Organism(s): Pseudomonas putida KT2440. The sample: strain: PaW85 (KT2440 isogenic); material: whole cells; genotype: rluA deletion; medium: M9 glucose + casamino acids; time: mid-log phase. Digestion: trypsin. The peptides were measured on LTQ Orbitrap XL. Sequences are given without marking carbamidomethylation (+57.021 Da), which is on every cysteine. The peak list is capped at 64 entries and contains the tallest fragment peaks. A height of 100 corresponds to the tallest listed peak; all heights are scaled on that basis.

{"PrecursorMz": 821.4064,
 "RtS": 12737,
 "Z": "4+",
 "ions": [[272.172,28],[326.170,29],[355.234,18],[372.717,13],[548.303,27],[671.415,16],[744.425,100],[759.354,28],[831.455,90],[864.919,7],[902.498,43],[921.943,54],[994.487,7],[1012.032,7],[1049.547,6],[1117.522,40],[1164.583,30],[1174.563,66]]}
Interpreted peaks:
* 548.303 = y6
* 744.425 = y8
* 372.717 = y8++
* 831.455 = y9
* 902.498 = y10
* 1049.547 = y11
* 1164.583 = y12
* 759.354 = b13++
* 921.943 = b16++
* 1117.522 = b19++
* 326.170 = int. PID
Suggested sequence: MDPKRDTVMIDNTPIDYLDFASPVSGLGSK
Confidence in the match: very likely
Alternatives: none in contention
Mods: none
Elemental formula: C143H228N36O48S2
Theoretical neutral mass: 3281.5948 Da
Error: +0.5 ppm
Matched intensity: 76%
Bond coverage: 8 of 29
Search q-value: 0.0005
From protein: 3-octaprenyl-4-hydroxybenzoate carboxy-lyase (ubiD, Q88CG8)
Residues: 418-447
Neutral mass: 3281.596 Da